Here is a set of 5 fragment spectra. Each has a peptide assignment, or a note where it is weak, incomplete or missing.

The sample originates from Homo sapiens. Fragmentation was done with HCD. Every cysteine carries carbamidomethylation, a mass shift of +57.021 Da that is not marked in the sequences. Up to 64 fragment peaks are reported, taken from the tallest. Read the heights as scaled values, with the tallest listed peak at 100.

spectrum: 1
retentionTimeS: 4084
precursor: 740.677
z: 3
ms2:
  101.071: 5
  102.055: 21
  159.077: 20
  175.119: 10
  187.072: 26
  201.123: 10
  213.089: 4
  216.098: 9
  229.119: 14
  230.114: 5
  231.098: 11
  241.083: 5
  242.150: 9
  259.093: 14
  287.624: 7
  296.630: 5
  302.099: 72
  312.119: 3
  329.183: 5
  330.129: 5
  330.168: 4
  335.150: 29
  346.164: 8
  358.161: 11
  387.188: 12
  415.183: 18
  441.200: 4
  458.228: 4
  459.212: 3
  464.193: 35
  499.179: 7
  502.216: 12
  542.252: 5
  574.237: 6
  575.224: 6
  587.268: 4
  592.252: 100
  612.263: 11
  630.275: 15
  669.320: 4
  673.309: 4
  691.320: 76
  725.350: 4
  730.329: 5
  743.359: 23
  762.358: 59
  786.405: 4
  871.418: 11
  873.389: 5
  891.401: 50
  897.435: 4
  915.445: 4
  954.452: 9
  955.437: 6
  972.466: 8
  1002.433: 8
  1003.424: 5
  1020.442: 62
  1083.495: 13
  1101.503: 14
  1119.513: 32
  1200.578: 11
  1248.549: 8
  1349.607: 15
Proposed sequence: DADLSQLQTEVEEAVQECR
Match confidence: 0.99
Could also be: n/a
Intensity explained: 96%
Peak labels:
ion	m/z
y4	592.252
y5	691.320
b3	302.099
y8	1020.442
y6	762.358
y7	891.401
y3	464.193
y9	1119.513
y2	335.150
b2	187.072
b7	743.359
imm. E	102.055
a2	159.077
b4	415.183
y11	1349.607
b6	630.275
EE internal	259.093
DL internal	229.119
b10	1101.503
b10-H2O	1083.495
b5	502.216
a4	387.188
b11	1200.578
EVE internal	358.161
TE internal	231.098
b8	871.418
b6-H2O	612.263
y1	175.119
LS internal	201.123
QL internal	242.150
b9-H2O	954.452
SQ internal	216.098
y10	1248.549
y8-H2O	1002.433
y5++	346.164
b9	972.466
y4-H2O++	287.624
b9-NH3	955.437
y4-NH3	575.224
y4-H2O	574.237
EE-H2O internal	241.083
EEA internal	330.129
y7-H2O	873.389
y12-H2O++	730.329
QT internal	230.114
LSQ internal	329.183
imm. Q	101.071
y4++	296.630
y8-NH3	1003.424
b7-H2O	725.350
y5-H2O	673.309
QTEV internal	458.228
TE-H2O internal	213.089
TEV internal	330.168
EEA-H2O internal	312.119
TEVE internal	459.212

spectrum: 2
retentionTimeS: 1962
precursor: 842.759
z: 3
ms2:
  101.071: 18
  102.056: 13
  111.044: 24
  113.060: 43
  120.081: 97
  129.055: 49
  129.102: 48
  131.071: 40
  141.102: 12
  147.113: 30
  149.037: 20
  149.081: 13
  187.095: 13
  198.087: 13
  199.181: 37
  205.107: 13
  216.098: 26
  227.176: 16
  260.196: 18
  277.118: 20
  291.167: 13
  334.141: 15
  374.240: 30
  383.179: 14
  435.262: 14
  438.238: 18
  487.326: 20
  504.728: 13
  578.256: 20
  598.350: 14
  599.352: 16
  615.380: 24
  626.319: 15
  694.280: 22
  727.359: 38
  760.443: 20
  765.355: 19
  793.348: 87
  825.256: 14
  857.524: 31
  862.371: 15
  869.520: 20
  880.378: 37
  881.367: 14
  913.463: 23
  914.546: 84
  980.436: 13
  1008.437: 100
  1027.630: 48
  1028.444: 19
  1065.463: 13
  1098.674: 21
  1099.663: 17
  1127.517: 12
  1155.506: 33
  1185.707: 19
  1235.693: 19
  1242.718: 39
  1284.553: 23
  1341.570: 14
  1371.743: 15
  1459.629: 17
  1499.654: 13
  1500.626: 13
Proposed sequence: DSGRDYVSQFEGSALGKQ(+0.98)LNLKL
Match confidence: 0.70
Could also be: DSGRDYVSQFEGSALGKQLNLKL isolated at M+1, probability 0.15; DSGRDYVSQFEGSALGKQLN(+0.98)LKL, probability 0.05
Peak labels, assuming the first:
ion	m/z
b9	1008.437
imm. F	120.081
b7	793.348
b8	880.378
b10	1155.506
GSA internal	216.098
b11	1284.553
b6	694.280
y4	487.326
b10++	578.256
a7	765.355
y11	1185.707
y2	260.196
imm. Q	101.071
FEG internal	334.141
b8-H2O	862.371
b12	1341.570
b9++	504.728
b14	1499.654
GSA-H2O internal	198.087
a9	980.436
imm. E	102.056
a10	1127.517

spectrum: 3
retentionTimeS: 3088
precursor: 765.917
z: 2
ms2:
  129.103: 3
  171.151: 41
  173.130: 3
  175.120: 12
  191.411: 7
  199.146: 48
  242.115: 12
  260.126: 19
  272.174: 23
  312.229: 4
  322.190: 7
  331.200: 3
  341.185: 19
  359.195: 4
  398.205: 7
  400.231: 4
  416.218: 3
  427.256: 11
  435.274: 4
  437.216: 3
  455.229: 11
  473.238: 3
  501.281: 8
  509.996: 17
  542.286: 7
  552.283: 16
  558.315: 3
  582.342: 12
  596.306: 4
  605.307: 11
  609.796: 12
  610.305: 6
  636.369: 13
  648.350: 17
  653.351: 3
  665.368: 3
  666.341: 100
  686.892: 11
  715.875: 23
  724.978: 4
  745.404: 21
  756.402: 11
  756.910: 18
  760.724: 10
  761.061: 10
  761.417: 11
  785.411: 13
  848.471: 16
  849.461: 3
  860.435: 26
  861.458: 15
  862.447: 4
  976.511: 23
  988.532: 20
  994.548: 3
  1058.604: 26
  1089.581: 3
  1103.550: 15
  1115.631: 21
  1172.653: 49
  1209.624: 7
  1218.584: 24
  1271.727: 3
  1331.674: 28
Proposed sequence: SATVGGPISLFTQPR
Match confidence: 0.90
Could also be: n/a
Intensity explained: 36%
Peak labels:
ion	m/z
y11	1172.653
y9	1058.604
y2	272.174
y10	1115.631
b4-H2O	341.185
b3	260.126
precursor-H2O++	756.910
y5	648.350
b7-H2O	552.283
y7	848.471
y12++	636.369
y1	175.120
b3-H2O	242.115
b6-H2O	455.229
y13++	686.892
y4	501.281
b5-H2O	398.205
y3	400.231
b4	359.195
b6	473.238
y10++	558.315
y12	1271.727
b5	416.218
a4	331.200
b8-H2O	665.368
Probably mixed in: VVLDDKDYFLFR [z=2] - b2 199.146, b3 312.229, y2 322.190, b4 427.256, y3 435.274, b5 542.286, y4 582.342, y5 745.404, b7 785.411, y6 860.435, y7 988.532, y9 1218.584, y10 1331.674

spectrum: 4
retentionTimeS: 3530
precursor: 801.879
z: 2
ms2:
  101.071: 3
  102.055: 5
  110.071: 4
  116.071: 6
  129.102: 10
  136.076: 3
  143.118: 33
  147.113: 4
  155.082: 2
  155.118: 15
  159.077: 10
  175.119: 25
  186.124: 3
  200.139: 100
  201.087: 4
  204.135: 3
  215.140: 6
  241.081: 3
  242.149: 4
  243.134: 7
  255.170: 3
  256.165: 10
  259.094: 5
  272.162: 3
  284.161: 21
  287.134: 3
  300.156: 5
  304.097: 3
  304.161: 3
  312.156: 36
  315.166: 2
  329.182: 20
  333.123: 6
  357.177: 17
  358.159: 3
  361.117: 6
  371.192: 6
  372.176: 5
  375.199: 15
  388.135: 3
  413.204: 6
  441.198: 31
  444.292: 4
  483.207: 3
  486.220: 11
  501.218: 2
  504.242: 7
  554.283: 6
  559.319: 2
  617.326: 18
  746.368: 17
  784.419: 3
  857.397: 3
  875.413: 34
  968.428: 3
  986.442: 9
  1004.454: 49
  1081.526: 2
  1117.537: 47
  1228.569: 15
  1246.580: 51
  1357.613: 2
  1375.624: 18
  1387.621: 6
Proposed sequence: RAEELEEELEAER
Match confidence: 0.90
Could also be: n/a
Intensity explained: 47%
Peak labels:
ion	m/z
y10	1246.580
y8	1004.454
y9	1117.537
y7	875.413
y1	175.119
y11	1375.624
y5	617.326
y6	746.368
y3	375.199
b10	1228.569
b8	986.442
EL internal	243.134
y4	504.242
EL-CO internal	215.140
EEL internal	372.176
imm. E	102.055
EE internal	259.094
AE internal	201.087
y2	304.161
y2-NH3	287.134
EEE internal	388.135
b7	857.397
b8-H2O	968.428
EE-H2O internal	241.081
EELE internal	501.218
y11-H2O	1357.613
b9-H2O	1081.526

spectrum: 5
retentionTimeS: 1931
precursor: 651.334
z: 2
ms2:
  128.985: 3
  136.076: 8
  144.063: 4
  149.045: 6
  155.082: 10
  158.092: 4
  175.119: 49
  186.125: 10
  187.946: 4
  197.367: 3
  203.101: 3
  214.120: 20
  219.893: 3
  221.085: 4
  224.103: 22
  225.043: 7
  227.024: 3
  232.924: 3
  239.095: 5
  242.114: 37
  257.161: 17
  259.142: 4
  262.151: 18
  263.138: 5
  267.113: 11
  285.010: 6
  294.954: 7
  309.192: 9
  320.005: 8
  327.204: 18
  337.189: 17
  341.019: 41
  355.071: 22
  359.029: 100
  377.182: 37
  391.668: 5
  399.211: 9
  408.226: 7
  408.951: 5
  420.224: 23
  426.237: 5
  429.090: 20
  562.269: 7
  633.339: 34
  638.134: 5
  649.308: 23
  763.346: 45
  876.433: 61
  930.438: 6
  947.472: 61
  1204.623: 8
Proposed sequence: PGSIALNSYHSR
Match confidence: 0.99
Could also be: n/a
Intensity explained: 49%
Peak labels:
ion	m/z
y8	947.472
y7	876.433
y1	175.119
y6	763.346
b3	242.114
y5	649.308
b3-H2O	224.103
a3	214.120
y2	262.151
b4-H2O	337.189
b2	155.082
y3	399.211
y11	1204.623
imm. Y	136.076
b5-H2O	408.226
y4	562.269
y8-NH3	930.438
b5	426.237
y1-NH3	158.092